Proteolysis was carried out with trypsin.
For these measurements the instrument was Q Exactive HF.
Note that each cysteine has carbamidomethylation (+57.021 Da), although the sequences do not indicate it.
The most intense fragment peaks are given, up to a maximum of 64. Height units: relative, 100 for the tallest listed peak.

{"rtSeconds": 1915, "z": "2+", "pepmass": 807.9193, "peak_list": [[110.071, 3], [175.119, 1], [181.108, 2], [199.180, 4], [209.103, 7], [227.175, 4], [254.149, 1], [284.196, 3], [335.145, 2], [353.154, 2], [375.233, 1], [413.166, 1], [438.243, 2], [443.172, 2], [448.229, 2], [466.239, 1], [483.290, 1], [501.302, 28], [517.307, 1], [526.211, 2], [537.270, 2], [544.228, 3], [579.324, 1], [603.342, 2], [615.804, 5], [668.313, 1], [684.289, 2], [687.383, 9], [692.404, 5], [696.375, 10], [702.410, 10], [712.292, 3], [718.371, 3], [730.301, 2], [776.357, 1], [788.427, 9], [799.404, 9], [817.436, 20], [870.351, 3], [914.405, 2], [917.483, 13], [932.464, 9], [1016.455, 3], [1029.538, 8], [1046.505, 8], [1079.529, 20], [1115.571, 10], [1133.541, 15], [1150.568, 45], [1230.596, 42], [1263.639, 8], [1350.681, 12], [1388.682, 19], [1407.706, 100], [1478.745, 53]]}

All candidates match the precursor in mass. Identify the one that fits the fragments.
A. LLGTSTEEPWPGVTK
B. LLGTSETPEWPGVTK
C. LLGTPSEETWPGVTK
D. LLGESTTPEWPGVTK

Result: C, LLGTPSEETWPGVTK. A count of matched b and y ions gives 7 for A, 7 for B, 11 for C and 6 for D.

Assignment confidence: very strong, 99%
Fragment annotation: 1230.596 is y11, 501.302 is y5, 1388.682 is y13, 1133.541 is y10, 917.483 is y8, 799.404 is precursor-NH3²⁺, 687.383 is y6, 788.427 is y7, 1046.505 is y9, 615.804 is y11²⁺, 199.180 is a2, 227.175 is b2, 544.228 is PSEET internal, 284.196 is b3, 730.301 is PSEETW internal, 254.149 is PGV internal, 483.290 is y5-H2O
Probable co-eluting peptide: HAGSIAFDDVVEISR, charge 2, m/z 808.41; its peaks: 175.119 is y1, 209.103 is b2, 353.154 is b4, 375.233 is y3, 466.239 is b5, 603.342 is y5, 702.410 is y6, 817.436 is y7, 932.464 is y8, 1079.529 is y9, 1150.568 is y10, 1350.681 is y12, 1407.706 is y13, 1478.745 is y14